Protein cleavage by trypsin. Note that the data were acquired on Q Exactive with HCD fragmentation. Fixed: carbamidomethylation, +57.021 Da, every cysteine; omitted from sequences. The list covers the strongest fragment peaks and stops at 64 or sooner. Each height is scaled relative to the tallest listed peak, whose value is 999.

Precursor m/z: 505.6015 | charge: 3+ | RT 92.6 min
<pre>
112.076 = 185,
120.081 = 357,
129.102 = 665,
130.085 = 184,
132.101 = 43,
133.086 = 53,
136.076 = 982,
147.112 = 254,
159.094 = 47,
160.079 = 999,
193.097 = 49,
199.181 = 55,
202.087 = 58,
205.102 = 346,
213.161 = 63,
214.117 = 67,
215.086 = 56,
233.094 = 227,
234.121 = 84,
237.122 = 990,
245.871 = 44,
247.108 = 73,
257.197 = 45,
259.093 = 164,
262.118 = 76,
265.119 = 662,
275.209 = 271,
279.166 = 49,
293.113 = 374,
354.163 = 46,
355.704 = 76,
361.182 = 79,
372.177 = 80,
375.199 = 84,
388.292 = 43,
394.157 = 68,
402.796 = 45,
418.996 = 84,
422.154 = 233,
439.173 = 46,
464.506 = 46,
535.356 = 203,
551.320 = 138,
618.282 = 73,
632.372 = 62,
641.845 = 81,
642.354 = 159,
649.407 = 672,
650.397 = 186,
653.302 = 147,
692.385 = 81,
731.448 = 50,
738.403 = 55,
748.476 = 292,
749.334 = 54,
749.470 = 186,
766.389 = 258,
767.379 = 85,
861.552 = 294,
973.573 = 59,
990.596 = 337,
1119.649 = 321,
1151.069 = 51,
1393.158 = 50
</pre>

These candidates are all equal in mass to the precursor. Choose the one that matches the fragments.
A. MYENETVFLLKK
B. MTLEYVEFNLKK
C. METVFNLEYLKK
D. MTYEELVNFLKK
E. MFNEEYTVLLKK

D, namely MTYEELVNFLKK. Ion matches (b and y): 4 for A, 7 for B, 4 for C, 12 for D and 4 for E.

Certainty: firm, 99%
Ions assigned: Imm-F at 120.08, y(1)-H2O at 129.10, y(1)-NH3 at 130.09, Imm-Y at 136.08, y(1) at 147.11, a(2) at 205.10, int(LV) at 213.16, int(VN) at 214.12, b(2)-H2O at 215.09, b(2) at 233.09, int(TY-CO) at 237.12, int(TY-H2O) at 247.11, y(2)-H2O at 257.20, int(EE) at 259.09, int(NF) at 262.12, int(TY) at 265.12, y(2) at 275.21, int(YE) at 293.11, int(EEL-H2O) at 354.16, int(EEL) at 372.18, y(3) at 388.29, int(YEE) at 422.15, y(4) at 535.36, y(9)-H2O²⁺ at 551.32, y(5)-NH3 at 632.37, y(10)²⁺ at 641.85, y(5) at 649.41, y(11)²⁺ at 692.39, y(6)-NH3 at 731.45, y(6) at 748.48, y(7) at 861.55, y(8)-NH3 at 973.57, y(8) at 990.60, y(9) at 1119.65